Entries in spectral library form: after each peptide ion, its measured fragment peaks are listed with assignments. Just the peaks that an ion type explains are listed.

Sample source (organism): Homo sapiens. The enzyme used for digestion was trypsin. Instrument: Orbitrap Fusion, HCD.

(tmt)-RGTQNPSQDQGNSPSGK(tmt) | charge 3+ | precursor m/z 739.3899
(230.170,90) cleaved tag
(309.195,228) y4++
(393.724,131) b5++
(433.297,162) y2
(485.767,97) b7++
(520.329,261) y3
(549.797,118) b8++
(598.800,62) b9-NH3++
(607.310,836) b9++
(617.382,999) y4
(671.340,249) b10++
(699.851,150) b11++
(704.415,336) y5
(715.857,78) y12++
(733.382,235) precursor-H2O+++
(733.712,717) precursor-NH3+++
(748.360,65) b12-NH3++
(756.872,422) b12++
(769.418,114) b5-NH3
(786.444,191) b5
(791.382,92) b13-H2O++
(791.881,101) b13-NH3++
(800.387,300) b13++
(818.458,95) y6
(875.479,277) y7
(986.514,141) y8-NH3
(1003.539,214) y8
(1098.588,66) b8
(1118.564,108) y9
(1213.612,163) b9
Assignment confidence: highly likely